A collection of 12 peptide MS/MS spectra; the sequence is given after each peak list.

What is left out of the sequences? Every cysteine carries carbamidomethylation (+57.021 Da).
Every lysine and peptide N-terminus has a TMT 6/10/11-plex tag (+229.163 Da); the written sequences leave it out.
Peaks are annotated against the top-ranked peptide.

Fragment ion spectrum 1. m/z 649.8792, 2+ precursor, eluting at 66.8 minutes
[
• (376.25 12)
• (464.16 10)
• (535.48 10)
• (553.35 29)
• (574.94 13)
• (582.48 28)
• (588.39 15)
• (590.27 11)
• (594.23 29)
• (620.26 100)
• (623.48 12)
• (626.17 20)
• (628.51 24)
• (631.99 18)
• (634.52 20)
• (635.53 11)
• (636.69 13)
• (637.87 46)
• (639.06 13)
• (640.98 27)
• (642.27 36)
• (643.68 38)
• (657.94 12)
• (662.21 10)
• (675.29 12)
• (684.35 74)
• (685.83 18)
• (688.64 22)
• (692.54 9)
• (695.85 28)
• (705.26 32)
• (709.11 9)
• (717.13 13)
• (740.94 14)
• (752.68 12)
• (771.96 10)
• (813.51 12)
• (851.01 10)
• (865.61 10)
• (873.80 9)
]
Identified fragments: 376.25 = y1; 590.27 = b3; 594.23 = y3; 640.98 = p-H2O^2+; 705.26 = b4
Top candidate: FNVDAFK, probability 85%

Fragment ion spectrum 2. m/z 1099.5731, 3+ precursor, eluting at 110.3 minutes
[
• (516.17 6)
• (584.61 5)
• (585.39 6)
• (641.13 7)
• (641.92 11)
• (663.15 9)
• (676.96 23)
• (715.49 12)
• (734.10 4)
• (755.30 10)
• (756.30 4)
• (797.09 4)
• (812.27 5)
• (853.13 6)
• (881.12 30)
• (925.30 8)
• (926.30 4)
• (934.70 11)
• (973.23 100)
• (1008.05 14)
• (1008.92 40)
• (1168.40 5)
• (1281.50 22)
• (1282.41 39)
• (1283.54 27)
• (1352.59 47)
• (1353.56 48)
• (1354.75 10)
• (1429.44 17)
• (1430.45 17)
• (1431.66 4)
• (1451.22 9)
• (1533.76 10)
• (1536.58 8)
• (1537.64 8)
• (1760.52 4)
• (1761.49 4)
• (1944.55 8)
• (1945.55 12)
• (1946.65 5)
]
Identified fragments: 641.13 = b10^2+; 641.92 = y11^2+; 663.15 = y6-NH3; 676.96 = b11^2+; 715.49 = y12^2+; 755.30 = b5; 756.30 = b5 isotope; 812.27 = b6; 881.12 = y15^2+; 925.30 = b7 or b16-H2O^2+; 934.70 = b16^2+; 973.23 = y17^2+; 1008.05 = b17^2+; 1008.92 = y18^2+; 1281.50 = b10; 1282.41 = y11; 1283.54 = y11 isotope; 1352.59 = b11 or b23^2+; 1429.44 = y12; 1430.45 = y12 isotope; 1451.22 = b25-NH3^2+ or b25-H2O^2+; 1533.76 = b26^2+; 1536.58 = b13; 1537.64 = b13 isotope; 1760.52 = y15; 1761.49 = y15 isotope; 1944.55 = y17; 1945.55 = y17 isotope
Top candidate: ILEAVGLQDIAPSPAYFPNFEDSTLFGR, probability 90%

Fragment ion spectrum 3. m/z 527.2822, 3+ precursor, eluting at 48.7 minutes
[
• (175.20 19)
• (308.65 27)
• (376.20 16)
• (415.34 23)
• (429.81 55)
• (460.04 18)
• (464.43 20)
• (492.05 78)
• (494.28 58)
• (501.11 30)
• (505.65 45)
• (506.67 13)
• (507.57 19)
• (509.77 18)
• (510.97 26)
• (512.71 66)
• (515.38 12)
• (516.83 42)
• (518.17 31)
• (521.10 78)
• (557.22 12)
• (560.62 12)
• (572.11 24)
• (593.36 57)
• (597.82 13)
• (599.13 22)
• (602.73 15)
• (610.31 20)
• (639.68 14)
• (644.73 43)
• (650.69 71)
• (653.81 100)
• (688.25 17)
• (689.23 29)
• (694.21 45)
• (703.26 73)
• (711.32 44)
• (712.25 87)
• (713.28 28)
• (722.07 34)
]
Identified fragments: 175.20 = y1; 308.65 = b3^2+; 429.81 = b5^2+; 460.04 = b2; 492.05 = y4; 494.28 = b6^2+; 521.10 = p-H2O^3+; 560.62 = y9^2+; 599.13 = b3-NH3; 610.31 = b8^2+; 653.81 = b9^2+; 703.26 = b10^2+; 711.32 = b4-H2O; 722.07 = y6
Top candidate: TERIEETMSVR, probability 99%

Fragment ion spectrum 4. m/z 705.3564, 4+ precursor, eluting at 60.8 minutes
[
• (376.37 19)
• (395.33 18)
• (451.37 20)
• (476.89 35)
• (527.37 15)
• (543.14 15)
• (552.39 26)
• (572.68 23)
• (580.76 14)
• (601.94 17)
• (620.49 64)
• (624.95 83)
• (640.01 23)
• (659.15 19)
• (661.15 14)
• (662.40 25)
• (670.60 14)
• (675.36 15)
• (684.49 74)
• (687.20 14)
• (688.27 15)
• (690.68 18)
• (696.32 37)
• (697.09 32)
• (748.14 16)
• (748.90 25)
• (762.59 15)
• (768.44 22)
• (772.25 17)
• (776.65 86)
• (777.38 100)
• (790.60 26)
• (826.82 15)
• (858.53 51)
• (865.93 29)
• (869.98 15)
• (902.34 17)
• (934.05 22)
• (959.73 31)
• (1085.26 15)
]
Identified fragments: 376.37 = y1; 395.33 = y4^2+; 476.89 = y5^2+; 572.68 = y11^3+; 620.49 = y7^2+; 624.95 = b9-H2O^2+; 640.01 = y13^3+; 659.15 = b4; 662.40 = b10^2+; 684.49 = y8^2+; 748.14 = y9^2+; 772.25 = b5; 777.38 = y10^2+; 790.60 = b12^2+; 858.53 = y11^2+; 902.34 = y12^2+; 934.05 = b14^2+; 959.73 = y13^2+
Top candidate: TVNDLEDSYGQQWTYEQRK, probability 99%

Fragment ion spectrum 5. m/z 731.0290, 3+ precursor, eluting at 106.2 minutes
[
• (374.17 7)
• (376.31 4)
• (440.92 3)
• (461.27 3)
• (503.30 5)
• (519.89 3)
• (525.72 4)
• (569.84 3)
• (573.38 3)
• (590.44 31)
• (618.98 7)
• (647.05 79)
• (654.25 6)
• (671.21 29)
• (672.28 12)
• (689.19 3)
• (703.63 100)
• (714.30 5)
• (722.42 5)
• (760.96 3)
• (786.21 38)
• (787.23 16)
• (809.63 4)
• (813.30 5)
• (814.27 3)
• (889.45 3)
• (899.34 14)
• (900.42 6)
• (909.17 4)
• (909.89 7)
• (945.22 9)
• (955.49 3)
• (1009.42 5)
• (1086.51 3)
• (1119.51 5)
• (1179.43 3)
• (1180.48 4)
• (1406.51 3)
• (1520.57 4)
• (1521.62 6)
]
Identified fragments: 374.17 = y3; 503.30 = y4; 590.44 = b9^2+; 647.05 = b10^2+; 654.25 = y6-NH3; 671.21 = y6; 672.28 = y6 isotope; 703.63 = b11^2+; 760.96 = b12^2+; 786.21 = y7; 787.23 = y7 isotope; 899.34 = y8; 945.22 = b16^2+; 1179.43 = b9; 1520.57 = b12
Top candidate: AYADEAAEELLDPAEAQR, probability 90%

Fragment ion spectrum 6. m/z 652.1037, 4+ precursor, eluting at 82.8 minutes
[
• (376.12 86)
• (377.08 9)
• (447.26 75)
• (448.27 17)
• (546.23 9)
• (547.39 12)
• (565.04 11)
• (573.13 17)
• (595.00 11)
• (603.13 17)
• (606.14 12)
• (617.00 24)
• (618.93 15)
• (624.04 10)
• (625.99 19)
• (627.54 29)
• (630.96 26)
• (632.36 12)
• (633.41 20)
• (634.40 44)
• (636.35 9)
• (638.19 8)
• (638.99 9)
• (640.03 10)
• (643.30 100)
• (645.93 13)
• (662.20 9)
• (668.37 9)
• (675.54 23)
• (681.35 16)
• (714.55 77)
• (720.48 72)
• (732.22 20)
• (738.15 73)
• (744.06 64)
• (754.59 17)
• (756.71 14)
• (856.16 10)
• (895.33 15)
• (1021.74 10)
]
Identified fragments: 376.12 = y1; 377.08 = y1 isotope; 447.26 = y2; 448.27 = y2 isotope; 546.23 = y3; 603.13 = y4 or b3; 732.22 = b4; 754.59 = b12^2+; 756.71 = y14^2+; 856.16 = y16^2+; 895.33 = b5
Top candidate: LFIEYPTGSGNVYSSASGVAK, probability 90%

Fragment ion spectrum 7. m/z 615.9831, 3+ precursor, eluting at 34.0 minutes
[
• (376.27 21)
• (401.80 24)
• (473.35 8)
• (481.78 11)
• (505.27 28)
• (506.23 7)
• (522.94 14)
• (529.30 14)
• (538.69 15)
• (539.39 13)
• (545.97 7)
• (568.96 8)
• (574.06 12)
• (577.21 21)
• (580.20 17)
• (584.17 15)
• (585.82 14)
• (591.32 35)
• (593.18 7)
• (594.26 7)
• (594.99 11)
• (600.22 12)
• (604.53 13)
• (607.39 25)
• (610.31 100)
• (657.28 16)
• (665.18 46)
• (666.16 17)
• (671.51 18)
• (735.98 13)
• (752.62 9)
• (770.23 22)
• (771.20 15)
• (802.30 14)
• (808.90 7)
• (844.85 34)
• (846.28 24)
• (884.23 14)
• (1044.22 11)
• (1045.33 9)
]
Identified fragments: 376.27 = y1; 401.80 = y4^2+; 481.78 = y5^2+; 505.27 = y2; 506.23 = y2 isotope; 522.94 = b7^2+; 538.69 = y6^2+; 591.32 = b8^2+; 665.18 = y3; 666.16 = y3 isotope; 671.51 = b9^2+; 735.98 = b10^2+; 752.62 = y10^2+; 770.23 = b5; 802.30 = y4; 884.23 = b6; 1044.22 = b7; 1045.33 = b7 isotope
Top candidate: LGQLENCHCEK, probability 98%

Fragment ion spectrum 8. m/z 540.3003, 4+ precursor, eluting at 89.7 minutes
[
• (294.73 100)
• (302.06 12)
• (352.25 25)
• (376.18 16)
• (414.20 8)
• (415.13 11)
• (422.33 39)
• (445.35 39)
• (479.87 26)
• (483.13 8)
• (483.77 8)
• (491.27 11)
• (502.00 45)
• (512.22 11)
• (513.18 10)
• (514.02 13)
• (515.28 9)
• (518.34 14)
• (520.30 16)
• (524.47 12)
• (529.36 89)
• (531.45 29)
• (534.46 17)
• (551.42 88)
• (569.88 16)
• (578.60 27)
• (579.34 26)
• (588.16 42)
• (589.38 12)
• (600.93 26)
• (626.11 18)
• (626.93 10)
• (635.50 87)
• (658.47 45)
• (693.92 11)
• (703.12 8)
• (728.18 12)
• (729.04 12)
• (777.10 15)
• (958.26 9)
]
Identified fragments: 294.73 = y3^2+; 352.25 = y4^2+; 376.18 = y1; 414.20 = b2; 422.33 = b7^2+; 445.35 = y5^2+; 479.87 = b8^2+; 491.27 = y2; 502.00 = y6^2+; 520.30 = b9-H2O^2+; 529.36 = b9^2+; 551.42 = y7^2+; 569.88 = b10-H2O^2+; 588.16 = y3; 600.93 = y8^2+; 635.50 = b11^2+; 658.47 = y9^2+; 693.92 = y10^2+; 777.10 = b13-H2O^2+
Top candidate: IAVGSDADVVIWDPDK, probability 99%

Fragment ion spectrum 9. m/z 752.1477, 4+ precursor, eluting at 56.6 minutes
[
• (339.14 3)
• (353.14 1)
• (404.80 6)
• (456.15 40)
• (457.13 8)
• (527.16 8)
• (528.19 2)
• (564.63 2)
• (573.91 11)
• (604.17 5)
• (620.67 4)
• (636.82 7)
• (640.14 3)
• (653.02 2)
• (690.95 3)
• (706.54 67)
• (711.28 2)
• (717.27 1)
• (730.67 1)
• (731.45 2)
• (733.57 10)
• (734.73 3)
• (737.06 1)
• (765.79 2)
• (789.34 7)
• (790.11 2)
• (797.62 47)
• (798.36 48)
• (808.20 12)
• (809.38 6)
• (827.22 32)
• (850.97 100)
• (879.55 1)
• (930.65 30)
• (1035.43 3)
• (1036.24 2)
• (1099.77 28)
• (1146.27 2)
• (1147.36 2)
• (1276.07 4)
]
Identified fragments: 404.80 = y8^2+; 456.15 = y4; 457.13 = y4 isotope; 527.16 = y5; 528.19 = y5 isotope; 573.91 = y11^2+; 636.82 = b10^2+; 640.14 = y6; 706.54 = y14^2+; 711.28 = y7; 733.57 = b12^2+; 798.36 = b13^2+; 808.20 = y8; 809.38 = y8 isotope; 930.65 = b16^2+; 1035.43 = b18^2+; 1099.77 = b19^2+; 1276.07 = b23^2+
Top candidate: YSEATEHPGAPPQPPAPLQPALAPPSR, probability 90%

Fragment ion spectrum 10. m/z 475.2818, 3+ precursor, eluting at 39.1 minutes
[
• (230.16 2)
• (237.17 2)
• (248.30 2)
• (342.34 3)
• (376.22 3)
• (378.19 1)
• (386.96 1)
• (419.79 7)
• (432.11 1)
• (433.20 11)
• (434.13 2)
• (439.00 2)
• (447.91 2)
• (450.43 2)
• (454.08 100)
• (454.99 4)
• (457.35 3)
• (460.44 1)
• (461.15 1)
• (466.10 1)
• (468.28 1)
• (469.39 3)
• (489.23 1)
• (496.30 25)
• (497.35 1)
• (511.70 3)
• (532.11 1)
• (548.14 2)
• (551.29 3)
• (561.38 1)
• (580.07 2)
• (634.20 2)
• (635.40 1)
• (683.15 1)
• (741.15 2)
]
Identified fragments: 237.17 = y2^2+; 342.34 = y4^2+; 376.22 = y1; 419.79 = b6^2+; 469.39 = p-H2O^3+; 496.30 = y7-H2O^2+
Top candidate: NANPDPLPK, probability 95%

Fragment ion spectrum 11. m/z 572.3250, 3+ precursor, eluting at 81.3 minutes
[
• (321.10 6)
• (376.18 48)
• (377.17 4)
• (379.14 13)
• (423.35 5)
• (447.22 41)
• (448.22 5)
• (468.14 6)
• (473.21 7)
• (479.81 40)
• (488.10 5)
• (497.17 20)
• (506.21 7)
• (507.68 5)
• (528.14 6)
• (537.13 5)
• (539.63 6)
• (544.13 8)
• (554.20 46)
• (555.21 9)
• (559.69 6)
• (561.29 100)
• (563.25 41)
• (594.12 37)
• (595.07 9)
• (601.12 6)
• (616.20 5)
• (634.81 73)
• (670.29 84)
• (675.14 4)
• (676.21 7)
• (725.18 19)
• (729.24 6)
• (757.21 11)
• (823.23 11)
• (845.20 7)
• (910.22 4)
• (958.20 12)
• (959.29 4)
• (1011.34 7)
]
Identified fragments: 376.18 = y1; 377.17 = y1 isotope; 379.14 = y4^2+; 447.22 = y2; 448.22 = y2 isotope; 479.81 = b6^2+; 561.29 = b7^2+; 594.12 = y3; 595.07 = y3 isotope; 634.81 = b8^2+; 670.29 = b9^2+; 757.21 = y4; 845.20 = b5; 958.20 = b6; 959.29 = b6 isotope
Top candidate: CQIDVLYFAK, probability 99%

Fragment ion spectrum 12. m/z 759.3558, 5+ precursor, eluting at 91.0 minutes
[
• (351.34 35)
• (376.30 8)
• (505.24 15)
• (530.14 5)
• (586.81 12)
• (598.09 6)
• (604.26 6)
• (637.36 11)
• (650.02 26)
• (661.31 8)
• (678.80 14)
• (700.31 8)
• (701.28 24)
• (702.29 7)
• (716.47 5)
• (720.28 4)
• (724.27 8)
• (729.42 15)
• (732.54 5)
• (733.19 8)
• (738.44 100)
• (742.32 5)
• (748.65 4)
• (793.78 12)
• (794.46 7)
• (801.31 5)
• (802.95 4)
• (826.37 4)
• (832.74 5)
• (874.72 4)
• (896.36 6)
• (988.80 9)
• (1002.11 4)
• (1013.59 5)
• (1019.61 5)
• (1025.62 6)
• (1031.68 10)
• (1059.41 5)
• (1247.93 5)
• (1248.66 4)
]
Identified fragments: 351.34 = y4^2+; 376.30 = y1; 505.24 = y2; 586.81 = b10^2+; 604.26 = y3; 637.36 = b11^2+; 650.02 = y9^2+; 661.31 = b5; 700.31 = y10^2+; 701.28 = y4; 702.29 = y4 isotope; 738.44 = b13^2+; 988.80 = b18^2+; 1002.11 = y15^2+; 1059.41 = b9; 1247.93 = b22^2+
Top candidate: GSAESPDEGITTTEGEGECEQTPEELEPVEK, probability 90%

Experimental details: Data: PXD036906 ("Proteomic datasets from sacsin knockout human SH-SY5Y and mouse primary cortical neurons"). The sample under study is from Mus musculus. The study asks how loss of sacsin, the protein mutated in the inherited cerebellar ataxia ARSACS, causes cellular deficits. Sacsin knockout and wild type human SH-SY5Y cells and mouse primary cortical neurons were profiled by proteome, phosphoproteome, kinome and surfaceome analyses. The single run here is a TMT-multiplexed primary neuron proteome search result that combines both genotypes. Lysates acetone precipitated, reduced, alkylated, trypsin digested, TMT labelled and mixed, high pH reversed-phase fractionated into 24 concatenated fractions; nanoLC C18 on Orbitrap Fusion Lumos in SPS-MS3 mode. The protease here was trypsin. Dissociation method: CID. Fragments were measured at unit resolution, so match them within 0.5 m/z.